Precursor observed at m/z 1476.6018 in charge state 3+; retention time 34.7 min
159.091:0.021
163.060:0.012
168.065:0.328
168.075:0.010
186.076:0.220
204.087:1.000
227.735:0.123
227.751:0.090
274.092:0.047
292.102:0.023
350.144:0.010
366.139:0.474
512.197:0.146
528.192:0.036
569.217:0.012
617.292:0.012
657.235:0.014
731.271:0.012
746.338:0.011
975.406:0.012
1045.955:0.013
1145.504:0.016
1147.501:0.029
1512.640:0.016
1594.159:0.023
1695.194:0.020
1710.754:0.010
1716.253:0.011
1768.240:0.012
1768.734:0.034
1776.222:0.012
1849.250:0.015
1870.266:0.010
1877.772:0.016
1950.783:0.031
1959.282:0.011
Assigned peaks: 159.091 is W immonium; 168.065 is oxonium HexNAc-2H2O; 186.076 is oxonium HexNAc-H2O; 204.087 is oxonium HexNAc; 366.139 is oxonium HexHexNAc; 512.197 is oxonium HexHexNAcFuc; 528.192 is oxonium Hex2HexNAc; 617.292 is y(5); 746.338 is y(6); 975.406 is y(8); 1045.955 is Y0^2; 1145.504 is y(10); 1147.501 is Y1^2
Best candidate: LDWLGNC[Carbamidomethyl]SGLNDESYGYK plus an N-glycan near 2337 Da; its composition is open (prob. 90%)

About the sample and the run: Proteolysis: trypsin. The spectra were recorded with HCD fragmentation.